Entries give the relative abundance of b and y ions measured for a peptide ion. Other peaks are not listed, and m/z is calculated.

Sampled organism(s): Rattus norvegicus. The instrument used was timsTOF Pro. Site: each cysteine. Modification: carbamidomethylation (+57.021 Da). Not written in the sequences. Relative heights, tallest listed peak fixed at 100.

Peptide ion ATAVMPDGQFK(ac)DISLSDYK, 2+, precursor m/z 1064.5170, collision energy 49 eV
mz: 244.1292; abundance: 39.62; assignment: b3 / mz: 310.1761; abundance: 38.26; assignment: y2
mz: 343.1976; abundance: 100.00; assignment: b4 / mz: 425.2031; abundance: 32.71; assignment: y3
mz: 474.2381; abundance: 81.10; assignment: b5 / mz: 512.2351; abundance: 51.17; assignment: y4
mz: 571.2908; abundance: 29.96; assignment: b6 / mz: 625.3192; abundance: 52.05; assignment: y5
mz: 686.3178; abundance: 11.98; assignment: b7 / mz: 712.3512; abundance: 33.18; assignment: y6
mz: 743.3392; abundance: 35.47; assignment: b8 / mz: 825.4352; abundance: 34.57; assignment: y7
mz: 871.3978; abundance: 10.14; assignment: b9 / mz: 940.4622; abundance: 19.81; assignment: y8
mz: 1018.4662; abundance: 23.05; assignment: b10 / mz: 1110.5677; abundance: 32.25; assignment: y9
mz: 1188.5718; abundance: 7.37; assignment: b11 / mz: 1257.6361; abundance: 15.67; assignment: y10
mz: 1385.6947; abundance: 23.50; assignment: y11 / mz: 1416.6827; abundance: 8.76; assignment: b13
mz: 1442.7162; abundance: 10.14; assignment: y12 / mz: 1654.7959; abundance: 17.52; assignment: y14

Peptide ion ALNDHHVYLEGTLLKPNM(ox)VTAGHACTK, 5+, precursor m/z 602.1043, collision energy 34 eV
mz: 308.6472; abundance: 89.16; assignment: y5++ / mz: 337.1580; abundance: 41.67; assignment: y6++
mz: 372.6765; abundance: 24.58; assignment: y7++ / mz: 394.1959; abundance: 29.59; assignment: b7++
mz: 408.1911; abundance: 20.00; assignment: y3 / mz: 414.1983; abundance: 33.74; assignment: b4
mz: 423.2003; abundance: 87.06; assignment: y8++ / mz: 475.7276; abundance: 60.40; assignment: b8++
mz: 479.2282; abundance: 25.42; assignment: y4 / mz: 532.2696; abundance: 24.58; assignment: b9++
mz: 546.2523; abundance: 56.25; assignment: y10++ / mz: 551.2573; abundance: 12.50; assignment: b5
mz: 596.7909; abundance: 62.94; assignment: b10++ / mz: 603.2737; abundance: 23.75; assignment: y11++
mz: 616.2872; abundance: 22.91; assignment: y5 / mz: 625.3016; abundance: 62.06; assignment: b11++
mz: 651.8001; abundance: 79.98; assignment: y12++ / mz: 673.3086; abundance: 100.00; assignment: y6
mz: 675.8255; abundance: 8.75; assignment: b12++ / mz: 688.3162; abundance: 79.98; assignment: b6
mz: 715.8476; abundance: 91.26; assignment: y13++ / mz: 744.3458; abundance: 51.66; assignment: y7
mz: 772.3896; abundance: 34.16; assignment: y14++ / mz: 787.3846; abundance: 47.51; assignment: b7
mz: 845.3934; abundance: 53.32; assignment: y8 / mz: 879.4555; abundance: 16.25; assignment: y16++
mz: 907.9662; abundance: 18.75; assignment: y17++ / mz: 944.4619; abundance: 26.66; assignment: y9
mz: 950.4479; abundance: 10.42; assignment: b8 / mz: 972.4875; abundance: 62.50; assignment: y18++
mz: 1029.0295; abundance: 12.92; assignment: y19++ / mz: 1063.5320; abundance: 30.00; assignment: b9
mz: 1091.4972; abundance: 25.00; assignment: y10 / mz: 1160.0955; abundance: 22.91; assignment: y21++
mz: 1192.5746; abundance: 14.17; assignment: b10 / mz: 1205.5402; abundance: 4.17; assignment: y11
mz: 1249.5961; abundance: 21.67; assignment: b11 / mz: 1302.5929; abundance: 16.25; assignment: y12
mz: 1543.7720; abundance: 17.50; assignment: y14

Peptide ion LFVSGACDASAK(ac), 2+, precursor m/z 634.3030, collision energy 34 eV
mz: 260.1605; abundance: 69.92; assignment: y2 / mz: 261.1598; abundance: 100.00; assignment: b2
mz: 347.1925; abundance: 77.44; assignment: y3 / mz: 360.2282; abundance: 46.24; assignment: b3
mz: 418.2296; abundance: 35.84; assignment: y4 / mz: 447.2602; abundance: 32.37; assignment: b4
mz: 504.2816; abundance: 32.96; assignment: b5 / mz: 533.2566; abundance: 52.00; assignment: y5
mz: 575.3188; abundance: 41.63; assignment: b6 / mz: 693.2872; abundance: 68.80; assignment: y6
mz: 735.3494; abundance: 22.55; assignment: b7 / mz: 764.3243; abundance: 54.35; assignment: y7
mz: 821.3458; abundance: 24.28; assignment: y8 / mz: 850.3763; abundance: 39.31; assignment: b8
mz: 908.3778; abundance: 87.30; assignment: y9 / mz: 921.4135; abundance: 31.23; assignment: b9
mz: 1007.4462; abundance: 13.29; assignment: y10 / mz: 1008.4455; abundance: 65.33; assignment: b10
mz: 1079.4827; abundance: 39.31; assignment: b11 / mz: 1154.5146; abundance: 27.17; assignment: y11

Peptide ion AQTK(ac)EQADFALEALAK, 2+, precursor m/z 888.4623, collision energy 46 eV
mz: 200.1030; abundance: 31.30; assignment: b2 / mz: 218.1499; abundance: 67.33; assignment: y2
mz: 301.1506; abundance: 34.69; assignment: b3 / mz: 331.2340; abundance: 17.00; assignment: y3
mz: 402.2711; abundance: 79.59; assignment: y4 / mz: 471.2562; abundance: 100.00; assignment: b4
mz: 531.3137; abundance: 89.79; assignment: y5 / mz: 600.2988; abundance: 53.08; assignment: b5
mz: 644.3978; abundance: 40.82; assignment: y6 / mz: 715.4349; abundance: 41.50; assignment: y7
mz: 728.3574; abundance: 32.64; assignment: b6 / mz: 799.3945; abundance: 6.12; assignment: b7
mz: 862.5033; abundance: 57.13; assignment: y8 / mz: 914.4214; abundance: 28.56; assignment: b8
mz: 977.5302; abundance: 47.61; assignment: y9 / mz: 1048.5674; abundance: 70.75; assignment: y10
mz: 1061.4899; abundance: 21.77; assignment: b9 / mz: 1132.5270; abundance: 41.50; assignment: b10
mz: 1176.6260; abundance: 36.06; assignment: y11 / mz: 1305.6685; abundance: 54.44; assignment: y12
mz: 1475.7740; abundance: 42.19; assignment: y13 / mz: 1576.8217; abundance: 31.30; assignment: y14

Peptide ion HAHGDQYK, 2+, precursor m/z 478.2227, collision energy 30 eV
mz: 310.1761; abundance: 86.28; assignment: y2 / mz: 346.1622; abundance: 65.67; assignment: b3
mz: 438.2347; abundance: 62.74; assignment: y3 / mz: 518.2106; abundance: 100.00; assignment: b5
mz: 553.2617; abundance: 65.67; assignment: y4 / mz: 610.2831; abundance: 43.14; assignment: y5
mz: 646.2692; abundance: 39.21; assignment: b6 / mz: 747.3420; abundance: 71.58; assignment: y6
mz: 809.3325; abundance: 19.60; assignment: b7 / mz: 818.3792; abundance: 45.09; assignment: y7

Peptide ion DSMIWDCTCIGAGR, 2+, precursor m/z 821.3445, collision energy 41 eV
mz: 232.1404; abundance: 18.05; assignment: y2 / mz: 303.1775; abundance: 26.12; assignment: y3
mz: 334.1067; abundance: 100.00; assignment: b3 / mz: 360.1990; abundance: 26.66; assignment: y4
mz: 447.1908; abundance: 60.01; assignment: b4 / mz: 473.2831; abundance: 2.50; assignment: y5
mz: 633.2701; abundance: 12.50; assignment: b5 / mz: 633.3137; abundance: 29.71; assignment: y6
mz: 734.3614; abundance: 32.23; assignment: y7 / mz: 748.2971; abundance: 22.78; assignment: b6
mz: 894.3920; abundance: 57.52; assignment: y8 / mz: 908.3277; abundance: 16.66; assignment: b7
mz: 1009.3754; abundance: 17.22; assignment: b8 / mz: 1009.4190; abundance: 39.45; assignment: y9
mz: 1169.4060; abundance: 13.89; assignment: b9 / mz: 1195.4983; abundance: 33.62; assignment: y10
mz: 1308.5824; abundance: 11.66; assignment: y11 / mz: 1339.5116; abundance: 13.06; assignment: b11

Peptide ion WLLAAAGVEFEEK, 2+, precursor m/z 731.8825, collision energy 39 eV
mz: 300.1707; abundance: 100.00; assignment: b2 / mz: 405.1980; abundance: 56.59; assignment: y3
mz: 413.2547; abundance: 64.16; assignment: b3 / mz: 484.2918; abundance: 42.46; assignment: b4
mz: 552.2664; abundance: 43.41; assignment: y4 / mz: 555.3289; abundance: 57.57; assignment: b5
mz: 626.3661; abundance: 53.76; assignment: b6 / mz: 681.3090; abundance: 55.66; assignment: y5
mz: 780.3774; abundance: 52.83; assignment: y6 / mz: 782.4559; abundance: 20.75; assignment: b8
mz: 837.3989; abundance: 25.46; assignment: y7 / mz: 908.4360; abundance: 57.57; assignment: y8
mz: 979.4731; abundance: 48.12; assignment: y9 / mz: 1050.5103; abundance: 65.09; assignment: y10
mz: 1163.5942; abundance: 58.50; assignment: y11 / mz: 1276.6783; abundance: 51.90; assignment: y12

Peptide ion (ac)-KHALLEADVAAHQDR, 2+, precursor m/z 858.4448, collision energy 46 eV
mz: 308.1717; abundance: 92.48; assignment: b2 / mz: 379.2088; abundance: 76.37; assignment: b3
mz: 418.2045; abundance: 55.76; assignment: y3 / mz: 492.2929; abundance: 86.91; assignment: b4
mz: 555.2634; abundance: 42.21; assignment: y4 / mz: 605.3770; abundance: 100.00; assignment: b5
mz: 626.3005; abundance: 20.10; assignment: y5 / mz: 697.3376; abundance: 73.39; assignment: y6
mz: 734.4196; abundance: 41.21; assignment: b6 / mz: 796.4060; abundance: 45.21; assignment: y7
mz: 805.4567; abundance: 31.15; assignment: b7 / mz: 911.4330; abundance: 37.70; assignment: y8
mz: 920.4836; abundance: 40.21; assignment: b8 / mz: 982.4701; abundance: 39.70; assignment: y9
mz: 1019.5520; abundance: 21.11; assignment: b9 / mz: 1090.5891; abundance: 11.05; assignment: b10
mz: 1111.5127; abundance: 34.67; assignment: y10 / mz: 1161.6262; abundance: 15.08; assignment: b11
mz: 1224.5968; abundance: 18.59; assignment: y11 / mz: 1337.6808; abundance: 31.15; assignment: y12
mz: 1408.7179; abundance: 25.12; assignment: y13 / mz: 1426.7438; abundance: 12.06; assignment: b13
mz: 1541.7706; abundance: 33.67; assignment: b14 / mz: 1545.7769; abundance: 5.03; assignment: y14

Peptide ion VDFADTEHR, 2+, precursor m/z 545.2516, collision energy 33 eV
mz: 312.1779; abundance: 29.91; assignment: y2 / mz: 362.1711; abundance: 26.90; assignment: b3
mz: 441.2205; abundance: 18.27; assignment: y3 / mz: 542.2681; abundance: 21.26; assignment: y4
mz: 657.2951; abundance: 52.83; assignment: y5 / mz: 728.3322; abundance: 83.06; assignment: y6
mz: 875.4006; abundance: 100.00; assignment: y7 / mz: 990.4276; abundance: 20.59; assignment: y8

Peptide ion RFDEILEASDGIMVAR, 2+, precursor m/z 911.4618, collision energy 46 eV
mz: 419.2037; abundance: 100.00; assignment: b3 / mz: 548.2463; abundance: 35.25; assignment: b4
mz: 589.3490; abundance: 11.56; assignment: y5 / mz: 646.3705; abundance: 38.72; assignment: y6
mz: 774.4145; abundance: 12.72; assignment: b6 / mz: 848.4294; abundance: 28.91; assignment: y8
mz: 903.4570; abundance: 28.91; assignment: b7 / mz: 919.4666; abundance: 10.41; assignment: y9
mz: 974.4942; abundance: 22.55; assignment: b8 / mz: 1061.5262; abundance: 39.31; assignment: b9
mz: 1161.5933; abundance: 31.23; assignment: y11 / mz: 1176.5531; abundance: 5.78; assignment: b10
mz: 1233.5746; abundance: 19.65; assignment: b11 / mz: 1274.6772; abundance: 56.64; assignment: y12
mz: 1403.7198; abundance: 19.65; assignment: y13 / mz: 1477.6991; abundance: 24.85; assignment: b13
mz: 1518.7468; abundance: 12.72; assignment: y14

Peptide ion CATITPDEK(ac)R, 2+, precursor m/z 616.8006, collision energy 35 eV
mz: 232.0750; abundance: 29.81; assignment: b2 / mz: 333.1227; abundance: 38.04; assignment: b3
mz: 345.2245; abundance: 5.91; assignment: y2 / mz: 446.2068; abundance: 9.51; assignment: b4
mz: 474.2671; abundance: 13.88; assignment: y3 / mz: 547.2545; abundance: 25.20; assignment: b5
mz: 589.2940; abundance: 9.00; assignment: y4 / mz: 686.3468; abundance: 87.40; assignment: y5
mz: 787.3945; abundance: 100.00; assignment: y6 / mz: 888.3768; abundance: 21.08; assignment: b8
mz: 900.4785; abundance: 34.18; assignment: y7 / mz: 1001.5262; abundance: 50.63; assignment: y8
mz: 1072.5634; abundance: 27.25; assignment: y9

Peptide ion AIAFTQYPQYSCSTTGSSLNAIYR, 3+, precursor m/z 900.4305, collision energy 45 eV
mz: 256.1656; abundance: 54.69; assignment: b3 / mz: 338.1823; abundance: 71.24; assignment: y2
mz: 403.2340; abundance: 41.02; assignment: b4 / mz: 451.2664; abundance: 9.35; assignment: y3
mz: 504.2816; abundance: 58.98; assignment: b5 / mz: 522.3035; abundance: 41.72; assignment: y4
mz: 632.3402; abundance: 33.11; assignment: b6 / mz: 636.3464; abundance: 56.10; assignment: y5
mz: 749.4304; abundance: 100.00; assignment: y6 / mz: 795.4036; abundance: 53.22; assignment: b7
mz: 836.4625; abundance: 39.58; assignment: y7 / mz: 892.4564; abundance: 41.02; assignment: b8
mz: 923.4945; abundance: 54.69; assignment: y8 / mz: 952.9440; abundance: 51.07; assignment: y17++
mz: 980.5160; abundance: 47.49; assignment: y9 / mz: 1020.5149; abundance: 66.89; assignment: b9
mz: 1034.4757; abundance: 37.40; assignment: y18++ / mz: 1081.5636; abundance: 20.14; assignment: y10
mz: 1269.6433; abundance: 26.61; assignment: y12

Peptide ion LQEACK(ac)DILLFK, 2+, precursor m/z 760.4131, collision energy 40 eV
mz: 242.1499; abundance: 52.39; assignment: b2 / mz: 294.1812; abundance: 100.00; assignment: y2
mz: 371.1925; abundance: 43.75; assignment: b3 / mz: 407.2653; abundance: 92.77; assignment: y3
mz: 442.2296; abundance: 14.43; assignment: b4 / mz: 520.3494; abundance: 35.57; assignment: y4
mz: 602.2603; abundance: 4.33; assignment: b5 / mz: 633.4334; abundance: 33.64; assignment: y5
mz: 748.4603; abundance: 65.38; assignment: y6 / mz: 772.3658; abundance: 17.79; assignment: b6
mz: 887.3928; abundance: 32.20; assignment: b7 / mz: 918.5659; abundance: 20.68; assignment: y7
mz: 1000.4768; abundance: 20.19; assignment: b8 / mz: 1078.5966; abundance: 21.63; assignment: y8
mz: 1113.5609; abundance: 28.86; assignment: b9 / mz: 1149.6337; abundance: 48.56; assignment: y9
mz: 1226.6449; abundance: 20.68; assignment: b10 / mz: 1278.6763; abundance: 56.25; assignment: y10
mz: 1406.7349; abundance: 9.61; assignment: y11

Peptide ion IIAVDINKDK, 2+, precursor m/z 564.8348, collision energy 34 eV
mz: 227.1754; abundance: 40.14; assignment: b2 / mz: 298.2125; abundance: 21.14; assignment: b3
mz: 390.2347; abundance: 22.94; assignment: y3 / mz: 504.2776; abundance: 44.80; assignment: y4
mz: 512.3079; abundance: 25.81; assignment: b5 / mz: 617.3617; abundance: 38.72; assignment: y5
mz: 732.3887; abundance: 68.80; assignment: y6 / mz: 831.4570; abundance: 38.72; assignment: y7
mz: 902.4942; abundance: 100.00; assignment: y8 / mz: 1015.5782; abundance: 17.20; assignment: y9